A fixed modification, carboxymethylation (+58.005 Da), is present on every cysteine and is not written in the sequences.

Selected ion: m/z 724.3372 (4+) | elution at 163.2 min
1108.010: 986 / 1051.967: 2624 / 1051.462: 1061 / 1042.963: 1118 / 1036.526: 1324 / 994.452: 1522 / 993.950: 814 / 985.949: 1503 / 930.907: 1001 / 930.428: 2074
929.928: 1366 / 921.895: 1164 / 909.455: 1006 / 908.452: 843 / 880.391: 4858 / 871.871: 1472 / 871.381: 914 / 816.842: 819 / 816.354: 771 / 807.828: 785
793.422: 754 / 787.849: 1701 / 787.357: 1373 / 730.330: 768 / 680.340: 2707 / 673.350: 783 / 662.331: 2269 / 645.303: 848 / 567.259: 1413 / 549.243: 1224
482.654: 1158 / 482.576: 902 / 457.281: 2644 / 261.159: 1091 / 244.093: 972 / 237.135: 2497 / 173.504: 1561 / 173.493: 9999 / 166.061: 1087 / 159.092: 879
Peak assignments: 261.16: y2 +NK, 457.28: y4 +PV, 673.35: y6 +SE, 730.33: y13++, 787.36: y14++ +N, 880.39: y15++ +W, 929.93: y16++ +V, 993.95: y17++ +Q, 1051.46: y18++ +D, 1108.01: y19++ +L, 237.14: b2 +VH, 567.26: b5 +NES, 680.34: b6 +I, 793.42: b7 +L, 908.45: b8 +D, 1036.53: b9 +Q, 871.38: y15-H2O++, 871.87: y15-NH3++, 1042.96: y18-NH3++, 549.24: b5-H2O, 662.33: b6-H2O, 244.09: internal-NE, 159.09: immonium W, 930.43: y16++ iso1, 994.45: y17++ iso1, 1051.97: y18++ iso1
Candidate sequences: {"VHNESILDQVWNIFSEASNSEPVNK, carrying a calcium ion in place of two protons (+37.947 Da) at an undetermined site": "very likely, 90%"}
Species: Homo sapiens
Observed mass: 2893.320 Da

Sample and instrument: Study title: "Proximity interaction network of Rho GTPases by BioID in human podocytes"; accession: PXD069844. Organism(s): Homo sapiens. The sample: material: immortalized podocytes, streptavidin pulldown; treatment: BioID bait Rac1; genotype: wild type. Proteins were digested with trypsin. Instrument = Orbitrap Fusion.